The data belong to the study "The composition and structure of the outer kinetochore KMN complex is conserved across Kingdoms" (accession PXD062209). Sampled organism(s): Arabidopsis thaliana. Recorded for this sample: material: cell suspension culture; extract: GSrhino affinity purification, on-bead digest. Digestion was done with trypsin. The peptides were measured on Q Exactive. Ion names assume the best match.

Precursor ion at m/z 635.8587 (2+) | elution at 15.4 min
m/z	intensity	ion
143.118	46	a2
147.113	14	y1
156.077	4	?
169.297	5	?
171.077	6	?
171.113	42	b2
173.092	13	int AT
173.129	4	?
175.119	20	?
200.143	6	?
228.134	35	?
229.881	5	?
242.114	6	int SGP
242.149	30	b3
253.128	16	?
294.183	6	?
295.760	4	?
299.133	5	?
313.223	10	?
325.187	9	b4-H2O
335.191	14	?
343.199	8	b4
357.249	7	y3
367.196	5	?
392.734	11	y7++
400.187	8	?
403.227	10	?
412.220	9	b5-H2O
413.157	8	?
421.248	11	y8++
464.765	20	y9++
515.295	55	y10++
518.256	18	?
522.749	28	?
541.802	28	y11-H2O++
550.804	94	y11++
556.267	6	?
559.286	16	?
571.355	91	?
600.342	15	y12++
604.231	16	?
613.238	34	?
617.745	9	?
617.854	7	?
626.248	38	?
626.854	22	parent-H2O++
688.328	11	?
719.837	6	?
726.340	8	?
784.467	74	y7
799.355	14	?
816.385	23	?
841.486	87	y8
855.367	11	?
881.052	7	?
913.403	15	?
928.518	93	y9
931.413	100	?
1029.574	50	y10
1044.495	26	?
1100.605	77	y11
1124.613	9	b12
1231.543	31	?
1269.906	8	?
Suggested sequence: AVATSGPSSRPLK
Probability correct: 99%
Modifications: none
Chemical formula: C54H95N17O18
Calculated mass: 1269.7041 Da
Matched intensity: 55%
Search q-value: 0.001
Neutral mass: 1269.703 Da
Residues the ladder does not order: P7-R10, P11-L12